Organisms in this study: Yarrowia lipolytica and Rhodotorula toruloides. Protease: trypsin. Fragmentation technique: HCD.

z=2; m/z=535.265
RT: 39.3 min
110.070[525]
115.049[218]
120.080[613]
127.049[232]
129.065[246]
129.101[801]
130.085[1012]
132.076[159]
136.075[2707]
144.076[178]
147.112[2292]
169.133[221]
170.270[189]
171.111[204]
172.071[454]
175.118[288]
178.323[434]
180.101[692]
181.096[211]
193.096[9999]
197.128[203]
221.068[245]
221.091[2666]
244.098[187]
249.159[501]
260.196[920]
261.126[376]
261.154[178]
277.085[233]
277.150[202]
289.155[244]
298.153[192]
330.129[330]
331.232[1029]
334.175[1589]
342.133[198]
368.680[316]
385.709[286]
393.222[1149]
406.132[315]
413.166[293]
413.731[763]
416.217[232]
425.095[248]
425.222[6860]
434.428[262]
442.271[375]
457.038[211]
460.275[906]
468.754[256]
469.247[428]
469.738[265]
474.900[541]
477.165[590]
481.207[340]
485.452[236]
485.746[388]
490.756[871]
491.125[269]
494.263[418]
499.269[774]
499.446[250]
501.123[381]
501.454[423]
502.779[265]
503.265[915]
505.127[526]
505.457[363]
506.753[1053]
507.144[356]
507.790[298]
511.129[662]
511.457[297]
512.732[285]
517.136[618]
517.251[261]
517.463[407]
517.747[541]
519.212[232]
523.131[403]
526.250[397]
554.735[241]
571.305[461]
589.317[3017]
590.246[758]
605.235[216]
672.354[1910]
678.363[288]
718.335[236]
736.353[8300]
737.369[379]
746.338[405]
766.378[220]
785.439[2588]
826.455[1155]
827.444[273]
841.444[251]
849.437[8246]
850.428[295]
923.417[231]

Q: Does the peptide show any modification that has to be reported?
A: Yes, the peptide has oxidation on M4.

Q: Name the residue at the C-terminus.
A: Lysine, written K.

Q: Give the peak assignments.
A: 147.112 is y1, 260.196 is y2, 331.232 is y3, 460.275 is y4, 589.317 is y5, 736.353 is y6, 368.680 is y6++, 849.437 is y7, 425.222 is y7++, 506.753 is y8++, 221.091 is b2, 334.175 is b3, 481.207 is b4, 923.417 is b8, 129.101 is y1-H2O, 130.085 is y1-NH3, 571.305 is y5-H2O, 672.354 is y6-CH4SO, 785.439 is y7-CH4SO, 393.222 is y7-CH4SO++, 416.217 is y7-H2O++, 746.338 is b7-CH4SO, 193.096 is a2, 503.265 is precursor-CH4SO++, 261.126 is LM[Oxidation] internal, 277.085 is M[Oxidation]E internal, 330.129 is EEA internal, 477.165 is M[Oxidation]EEA internal, 519.212 is LM[Oxidation]EE internal, 136.075 is imm Y

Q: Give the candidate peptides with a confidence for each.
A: {"GYLM[Oxidation]EEAIK": "near certain, 99%"}

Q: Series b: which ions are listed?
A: b2, b3, b4 and b8.

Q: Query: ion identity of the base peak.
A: m/z 193.096, ion a2, the first 2 residues (GY), charge 1+, minus CO.

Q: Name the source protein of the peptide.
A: Succinyl-CoA:3-ketoacid-coenzyme A transferase (Rt10032_c04g2051, A0A511KF43, Rhodotorula toruloides), residues 466 to 474; the same sequence is also encoded elsewhere (other genes: 2).